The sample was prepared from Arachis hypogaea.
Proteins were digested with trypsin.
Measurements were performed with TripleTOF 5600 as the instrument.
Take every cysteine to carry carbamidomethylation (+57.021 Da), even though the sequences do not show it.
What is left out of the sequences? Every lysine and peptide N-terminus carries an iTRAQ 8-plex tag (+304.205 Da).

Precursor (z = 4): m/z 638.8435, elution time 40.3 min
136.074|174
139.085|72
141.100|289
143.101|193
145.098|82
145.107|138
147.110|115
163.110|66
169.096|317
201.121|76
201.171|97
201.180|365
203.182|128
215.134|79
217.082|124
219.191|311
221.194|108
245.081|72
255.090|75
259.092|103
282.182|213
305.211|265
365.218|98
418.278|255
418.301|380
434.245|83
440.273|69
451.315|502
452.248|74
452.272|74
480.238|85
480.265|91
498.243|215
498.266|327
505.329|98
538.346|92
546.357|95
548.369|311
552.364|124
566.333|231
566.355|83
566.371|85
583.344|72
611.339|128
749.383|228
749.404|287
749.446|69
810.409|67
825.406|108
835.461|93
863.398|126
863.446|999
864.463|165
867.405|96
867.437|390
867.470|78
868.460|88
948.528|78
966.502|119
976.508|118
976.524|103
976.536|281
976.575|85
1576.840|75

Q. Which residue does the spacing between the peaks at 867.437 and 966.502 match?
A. Observed 99.065, residue mass 99.068, matched to valine (V).

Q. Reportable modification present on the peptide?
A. No, there is none to report.

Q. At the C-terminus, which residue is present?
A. K, that is, lysine.

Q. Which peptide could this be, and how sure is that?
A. LSEDNIPALTDIVGDEDK, 99%

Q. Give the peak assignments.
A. 451.315: y1+, 566.355: y2+, 810.409: y4+, 867.437: y5+, 966.502: y6+, 1576.840: y12+, 418.301: b1+, 505.329: b2+, 749.404: b4+, 863.446: b5+, 976.524: b6+, 948.528: a6+, 282.182: int. IPA, 611.339: int. PALTDI, 305.211: cleaved tag

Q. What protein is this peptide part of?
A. Nucleolar protein 56 (Ahy_B01g054228, A0A445ATJ3), residues 226 to 243.

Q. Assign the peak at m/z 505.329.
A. The signal at m/z 505.329 is annotated b2+: the first 2 residues (LS), charge 1+.

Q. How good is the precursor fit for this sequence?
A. Expected m/z 638.8442; deviation -1.2 ppm.

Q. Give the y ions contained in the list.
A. y1, y2, y4, y5, y6 and y12.